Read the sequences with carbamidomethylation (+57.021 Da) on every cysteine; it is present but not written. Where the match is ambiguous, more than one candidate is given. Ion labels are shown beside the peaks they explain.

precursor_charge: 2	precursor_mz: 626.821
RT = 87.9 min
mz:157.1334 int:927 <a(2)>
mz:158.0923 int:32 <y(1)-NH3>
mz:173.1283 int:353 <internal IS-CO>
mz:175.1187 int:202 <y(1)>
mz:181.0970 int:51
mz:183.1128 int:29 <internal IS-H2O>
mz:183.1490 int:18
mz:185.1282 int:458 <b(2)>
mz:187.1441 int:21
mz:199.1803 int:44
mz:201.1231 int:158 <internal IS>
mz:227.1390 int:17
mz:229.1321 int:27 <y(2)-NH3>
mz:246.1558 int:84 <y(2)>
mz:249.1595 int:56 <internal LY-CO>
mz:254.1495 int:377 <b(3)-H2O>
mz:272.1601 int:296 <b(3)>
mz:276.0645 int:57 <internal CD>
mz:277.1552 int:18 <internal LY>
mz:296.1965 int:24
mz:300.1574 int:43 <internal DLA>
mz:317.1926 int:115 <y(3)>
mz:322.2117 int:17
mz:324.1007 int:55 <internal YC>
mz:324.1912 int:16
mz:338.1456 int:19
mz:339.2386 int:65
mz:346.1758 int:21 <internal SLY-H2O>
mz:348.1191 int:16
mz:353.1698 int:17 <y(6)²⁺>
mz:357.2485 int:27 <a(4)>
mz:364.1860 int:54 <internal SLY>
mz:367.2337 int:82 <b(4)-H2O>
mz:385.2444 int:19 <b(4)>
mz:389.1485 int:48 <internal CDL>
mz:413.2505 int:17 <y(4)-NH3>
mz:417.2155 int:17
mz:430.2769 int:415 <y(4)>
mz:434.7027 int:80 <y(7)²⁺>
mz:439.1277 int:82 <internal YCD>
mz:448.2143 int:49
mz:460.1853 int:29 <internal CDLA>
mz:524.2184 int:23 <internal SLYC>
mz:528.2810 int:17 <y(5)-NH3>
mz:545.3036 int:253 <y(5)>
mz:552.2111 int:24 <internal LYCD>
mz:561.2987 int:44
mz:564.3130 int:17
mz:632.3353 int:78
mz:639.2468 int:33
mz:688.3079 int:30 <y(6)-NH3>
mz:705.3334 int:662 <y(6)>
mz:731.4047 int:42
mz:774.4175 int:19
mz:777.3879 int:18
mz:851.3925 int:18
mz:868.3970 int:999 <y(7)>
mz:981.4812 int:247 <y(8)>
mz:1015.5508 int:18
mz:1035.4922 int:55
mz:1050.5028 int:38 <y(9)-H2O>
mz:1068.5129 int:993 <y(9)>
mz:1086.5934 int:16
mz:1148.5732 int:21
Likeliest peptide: AISLYCDLAAR
Assignment confidence: near certain, 99%
Modifications: only the fixed ones | Intensity explained: 91% | Bonds covered: 9 of 10 | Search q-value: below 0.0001 | Protein: Small ribosomal subunit protein uS2 (rpsB, Q5LRZ4)

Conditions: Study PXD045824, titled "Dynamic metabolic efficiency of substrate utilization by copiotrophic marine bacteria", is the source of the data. Species in the dataset: Alteromonas macleodii and Ruegeria pomeroyi DSS-3. The digesting enzyme was trypsin. Spectra from Orbitrap Fusion.